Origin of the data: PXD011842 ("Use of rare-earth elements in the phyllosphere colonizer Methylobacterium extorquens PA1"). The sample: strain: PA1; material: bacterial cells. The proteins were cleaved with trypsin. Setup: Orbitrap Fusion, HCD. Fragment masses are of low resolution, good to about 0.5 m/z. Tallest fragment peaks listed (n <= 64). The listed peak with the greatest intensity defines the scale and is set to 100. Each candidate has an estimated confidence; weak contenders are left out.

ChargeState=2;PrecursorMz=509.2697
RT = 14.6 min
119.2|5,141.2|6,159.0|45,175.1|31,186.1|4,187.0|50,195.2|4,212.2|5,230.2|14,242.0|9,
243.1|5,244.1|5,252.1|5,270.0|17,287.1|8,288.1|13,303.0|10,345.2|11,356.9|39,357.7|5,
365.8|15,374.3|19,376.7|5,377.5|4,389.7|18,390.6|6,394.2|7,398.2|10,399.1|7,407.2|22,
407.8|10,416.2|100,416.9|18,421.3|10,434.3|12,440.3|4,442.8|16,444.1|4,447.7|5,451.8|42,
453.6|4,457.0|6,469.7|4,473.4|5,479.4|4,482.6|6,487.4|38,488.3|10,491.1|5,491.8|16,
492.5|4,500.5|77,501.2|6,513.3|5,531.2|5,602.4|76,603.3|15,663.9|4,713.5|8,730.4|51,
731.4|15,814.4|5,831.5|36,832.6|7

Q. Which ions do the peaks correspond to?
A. 175.1 [y(1)+]; 374.3 [y(3)+]; 487.4 [y(4)+]; 602.4 [y(5)+]; 730.4 [y(6)+]; 365.8 [y(6)++]; 831.5 [y(7)+]; 451.8 [y(8)++]; 187.0 [b(2)+]; 288.1 [b(3)+]; 416.2 [b(4)+]; 531.2 [b(5)+]; 713.5 [y(6)-NH3+]; 814.4 [y(7)-NH3+]; 442.8 [y(8)-H2O++]; 398.2 [b(4)-H2O+]; 513.3 [b(5)-H2O+]; 159.0 [a(2)+]; 500.5 [precursor-H2O++]; 488.3 [y(4)+ M+1]; 603.3 [y(5)+ M+1]; 731.4 [y(6)+ M+1]; 832.6 [y(7)+ M+1]

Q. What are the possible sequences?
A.
* DATQDLAKR (secure, 99%)

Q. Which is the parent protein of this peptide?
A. ATP synthase epsilon chain (atpC, A0A1S1P610), residues 106 to 114.

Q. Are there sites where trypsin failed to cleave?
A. 1 altogether: after K8.